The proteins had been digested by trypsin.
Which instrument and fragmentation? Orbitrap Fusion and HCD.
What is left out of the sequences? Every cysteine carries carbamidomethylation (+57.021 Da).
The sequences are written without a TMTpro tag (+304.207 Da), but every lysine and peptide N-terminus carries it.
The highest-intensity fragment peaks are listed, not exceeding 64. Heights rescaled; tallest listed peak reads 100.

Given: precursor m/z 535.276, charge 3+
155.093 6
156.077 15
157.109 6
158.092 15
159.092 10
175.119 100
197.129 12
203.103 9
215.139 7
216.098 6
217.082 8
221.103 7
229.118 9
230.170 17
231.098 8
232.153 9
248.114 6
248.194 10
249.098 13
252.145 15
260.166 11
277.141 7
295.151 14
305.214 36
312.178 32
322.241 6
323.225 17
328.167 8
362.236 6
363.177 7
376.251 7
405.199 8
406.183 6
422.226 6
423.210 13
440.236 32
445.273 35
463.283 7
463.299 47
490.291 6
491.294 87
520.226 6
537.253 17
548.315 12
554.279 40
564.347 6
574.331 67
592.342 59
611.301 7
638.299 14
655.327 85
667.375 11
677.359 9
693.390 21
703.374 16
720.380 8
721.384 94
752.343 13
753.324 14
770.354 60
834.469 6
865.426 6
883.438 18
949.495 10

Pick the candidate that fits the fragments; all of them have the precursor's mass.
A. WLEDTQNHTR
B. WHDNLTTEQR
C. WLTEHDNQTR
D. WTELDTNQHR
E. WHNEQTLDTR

Choose D, WTELDTNQHR.

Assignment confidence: 0.99
Ions assigned: y1 = 175.119, y2 = 312.178, y3 = 440.236, y4 = 554.279, y5 = 655.327, y5^2 = 328.167, y6 = 770.354, y7 = 883.438, b1 = 491.294, b2 = 592.342, b3 = 721.384, b4 = 834.469, b5 = 949.495, y1-H2O = 157.109, y1-NH3 = 158.092, y2-NH3 = 295.151, y3-H2O = 422.226, y3-NH3 = 423.210, y4-NH3 = 537.253, y5-NH3 = 638.299, y6-H2O = 752.343, y6-NH3 = 753.324, y7-H2O = 865.426, b2-H2O = 574.331, b3-H2O = 703.374, a1 = 463.299, a2 = 564.347, a3 = 693.390, int. TE-CO = 203.103, int. TN = 216.098, int. DT = 217.082, int. LD = 229.118, int. TE = 231.098, Imm-W = 159.092, whole tag = 305.214